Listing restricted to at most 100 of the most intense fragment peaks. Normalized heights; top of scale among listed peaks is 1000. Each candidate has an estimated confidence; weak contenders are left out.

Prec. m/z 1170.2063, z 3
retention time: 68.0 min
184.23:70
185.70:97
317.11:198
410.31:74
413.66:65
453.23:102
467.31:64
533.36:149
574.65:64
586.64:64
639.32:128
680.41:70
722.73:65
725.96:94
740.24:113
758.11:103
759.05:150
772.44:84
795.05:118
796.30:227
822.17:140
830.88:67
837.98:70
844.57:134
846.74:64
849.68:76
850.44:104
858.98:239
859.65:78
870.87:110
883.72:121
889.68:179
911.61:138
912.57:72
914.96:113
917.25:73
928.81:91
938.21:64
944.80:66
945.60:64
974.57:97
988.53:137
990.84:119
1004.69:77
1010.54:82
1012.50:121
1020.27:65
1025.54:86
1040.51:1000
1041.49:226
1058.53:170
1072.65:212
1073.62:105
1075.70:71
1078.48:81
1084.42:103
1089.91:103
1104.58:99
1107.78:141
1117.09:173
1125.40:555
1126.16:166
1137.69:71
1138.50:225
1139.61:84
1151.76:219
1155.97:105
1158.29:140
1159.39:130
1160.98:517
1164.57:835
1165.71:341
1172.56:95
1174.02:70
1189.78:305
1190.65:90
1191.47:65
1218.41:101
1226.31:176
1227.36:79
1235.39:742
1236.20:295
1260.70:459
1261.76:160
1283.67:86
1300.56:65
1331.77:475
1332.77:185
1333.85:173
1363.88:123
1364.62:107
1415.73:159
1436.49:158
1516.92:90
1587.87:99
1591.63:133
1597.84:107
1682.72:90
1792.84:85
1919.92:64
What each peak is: 317.11 (y3 +GLK); 533.36 (y5 +SE); 680.41 (y6 +F); 1058.53 (y9 +NTY); 1189.78 (y10 +M); 1260.70 (y11 +A); 1331.77 (y12 +A); 1516.92 (y14 +GK); 1587.87 (y15 +A); 858.98 (y16(2+) +E); 1138.50 (y21(2+)); 1235.39 (y23(2+) +PP); 467.31 (b3 +FYR); 639.32 (b5 +GD); 740.24 (b6 +T); 911.61 (b8 +GN); 1040.51 (b9 +E); 1137.69 (b10 +P); 796.30 (b14(2+)); 1792.84 (b16 +SD); 1025.54 (b19(2+) +EAG); 1089.91 (b20(2+) +K); 1125.40 (b21(2+) +A); 1160.98 (b22(2+) +A); 889.68 (b25(3+) +MNT); 1172.56 (y10-NH3); 1151.76 (b22-H2O(2+)); 1012.50 (a9); 759.05 (y14(2+) or y21(3+)); 1226.31 (b23(2+) or y23-H2O(2+)); 1164.57 (prec-H2O(3+)); 912.57 (b8 isotope); 1041.49 (b9 isotope); 1190.65 (y10 isotope); 1261.76 (y11 isotope); 1332.77 (y12 isotope)
Sequences that fit: {"FYRGDTGNEPPENLSDEAGKAAMNTYFSEGLK": "secure, 99%"}
Modifications: none; Elemental formula: C152H226N40O54S; Error: +2.3 ppm; Matched intensity: 56%; Bond coverage: 20 of 31; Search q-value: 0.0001; Precursor neutral mass: 3507.597 Da; Order not shown by the fragments: F1-R3, G4-D5, G7-N8, E12-L14, S15-D16, N24-T25, S28-E29, G30-K32

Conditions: Species of origin: Methylorubrum extorquens PA1. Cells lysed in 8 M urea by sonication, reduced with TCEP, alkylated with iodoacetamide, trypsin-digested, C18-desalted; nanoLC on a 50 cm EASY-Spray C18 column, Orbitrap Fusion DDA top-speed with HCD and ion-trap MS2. Digestion protease: trypsin. Spectra from Orbitrap Fusion, fragmentation method HCD. Expect fragment mass errors of up to 0.5 m/z.